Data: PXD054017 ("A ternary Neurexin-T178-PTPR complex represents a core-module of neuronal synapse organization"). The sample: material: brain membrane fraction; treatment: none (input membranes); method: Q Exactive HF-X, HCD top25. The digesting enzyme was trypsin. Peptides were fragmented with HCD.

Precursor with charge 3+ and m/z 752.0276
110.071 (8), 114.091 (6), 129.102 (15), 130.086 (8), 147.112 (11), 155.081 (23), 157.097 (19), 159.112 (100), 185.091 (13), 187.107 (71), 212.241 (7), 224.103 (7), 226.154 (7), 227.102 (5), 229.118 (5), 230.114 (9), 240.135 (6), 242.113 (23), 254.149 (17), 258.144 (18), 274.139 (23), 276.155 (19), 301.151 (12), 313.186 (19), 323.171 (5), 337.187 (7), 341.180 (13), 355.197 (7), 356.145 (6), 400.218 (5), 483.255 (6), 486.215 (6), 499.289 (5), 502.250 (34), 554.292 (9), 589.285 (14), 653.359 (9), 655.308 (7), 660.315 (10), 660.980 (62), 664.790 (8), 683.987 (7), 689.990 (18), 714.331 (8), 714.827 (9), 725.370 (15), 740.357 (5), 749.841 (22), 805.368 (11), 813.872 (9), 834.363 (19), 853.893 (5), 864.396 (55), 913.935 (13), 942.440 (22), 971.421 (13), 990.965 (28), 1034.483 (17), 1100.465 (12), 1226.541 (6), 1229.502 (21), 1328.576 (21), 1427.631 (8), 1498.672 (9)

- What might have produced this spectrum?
  SVSPGVTQAVVEEHC(+71.04)ASPEEK
Probability: 90%
Could also be: nothing close

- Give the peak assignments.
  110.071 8 Imm-H
114.091 6 ?
129.102 15 y1-H2O
130.086 8 y1-NH3
147.112 11 y1
155.081 23 int(PG)
157.097 19 int(GV)
159.112 100 a2
185.091 13 int(SP)
187.107 71 b2
212.241 7 ?
224.103 7 int(SPG-H2O)
226.154 7 ?
227.102 5 int(PE)
229.118 5 int(VE)
230.114 9 int(TQ)
240.135 6 ?
242.113 23 int(SPG)
254.149 17 int(PGV)
258.144 18 y2-H2O
274.139 23 b3
276.155 19 y2
301.151 12 int(TQA)
313.186 19 ?
323.171 5 ?
337.187 7 ?
341.180 13 int(VSPG)
355.197 7 int(PGVT)
356.145 6 int(PEE)
400.218 5 int(VTQA)
483.255 6 int(PGVTQ)
486.215 6 y8++
499.289 5 ?
502.250 34 y4
554.292 9 int(PGVTQA)
589.285 14 y5
653.359 9 ?
655.308 7 ?
660.315 10 y6
660.980 62 y18+++
664.790 8 y11++
683.987 7 ?
689.990 18 y19+++
714.331 8 y12++
714.827 9 y12++ isotope
725.370 15 ?
740.357 5 ?
749.841 22 y13++
805.368 11 ?
813.872 9 y14++
834.363 19 y7
853.893 5 ?
864.396 55 y15++
913.935 13 y16++
942.440 22 y17++
971.421 13 y8
990.965 28 y18++
1034.483 17 y19++
1100.465 12 y9
1226.541 6 ?
1229.502 21 y10
1328.576 21 y11
1427.631 8 y12
1498.672 9 y13